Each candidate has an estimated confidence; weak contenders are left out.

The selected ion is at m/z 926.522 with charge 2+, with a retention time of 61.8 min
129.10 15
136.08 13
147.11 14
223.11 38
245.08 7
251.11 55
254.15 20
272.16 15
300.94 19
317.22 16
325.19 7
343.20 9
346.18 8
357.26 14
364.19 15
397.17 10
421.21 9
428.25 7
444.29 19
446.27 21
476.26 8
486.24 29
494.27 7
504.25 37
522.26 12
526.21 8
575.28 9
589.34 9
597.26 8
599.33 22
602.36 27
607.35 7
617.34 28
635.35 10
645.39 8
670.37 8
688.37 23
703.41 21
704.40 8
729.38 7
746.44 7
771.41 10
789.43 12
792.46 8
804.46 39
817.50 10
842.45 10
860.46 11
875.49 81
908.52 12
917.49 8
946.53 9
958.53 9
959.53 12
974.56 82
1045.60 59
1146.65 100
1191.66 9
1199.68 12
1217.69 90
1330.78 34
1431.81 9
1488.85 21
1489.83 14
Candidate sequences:
- SYLGTLATAVATTGVEGLK (near certain)
Molecular formula: C82H138N20O28; Cleavages seen: 15 of 18; Order not shown by the fragments: S1-Y2, G14-V15, G17-L18
Ions assigned:
- 147.11: y1
- 317.22: y3
- 446.27: y4
- 602.36: y6
- 703.41: y7
- 804.46: y8
- 875.49: y9
- 974.56: y10
- 1045.60: y11
- 1146.65: y12
- 1217.69: y13
- 1330.78: y14
- 1488.85: y16
- 251.11: b2
- 364.19: b3
- 421.21: b4
- 522.26: b5
- 635.35: b6
- 129.10: y1-H2O
- 428.25: y4-H2O
- 1199.68: y13-H2O
- 792.46: y17-H2O²⁺
- 346.18: b3-H2O
- 504.25: b5-H2O
- 617.34: b6-H2O
- 688.37: b7-H2O
- 789.43: b8-H2O
- 860.46: b9-H2O
- 959.53: b10-H2O
- 223.11: a2
- 494.27: a5
- 607.35: a6
- 254.15: int(LGT-H2O)
- 272.16: int(LGT)
- 343.20: int(GTLA)
- 136.08: imm Y

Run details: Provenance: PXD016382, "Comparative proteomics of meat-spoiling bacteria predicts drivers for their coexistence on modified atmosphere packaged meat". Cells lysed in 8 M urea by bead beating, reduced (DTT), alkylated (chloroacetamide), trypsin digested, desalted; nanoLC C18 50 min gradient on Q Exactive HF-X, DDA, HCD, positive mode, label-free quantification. Conditions of this sample: material: bacterial cells; medium: meat simulation medium; time: exponential growth phase. The proteins were cleaved with trypsin. The instrument in this experiment was Q Exactive HF-X; ions were fragmented by HCD.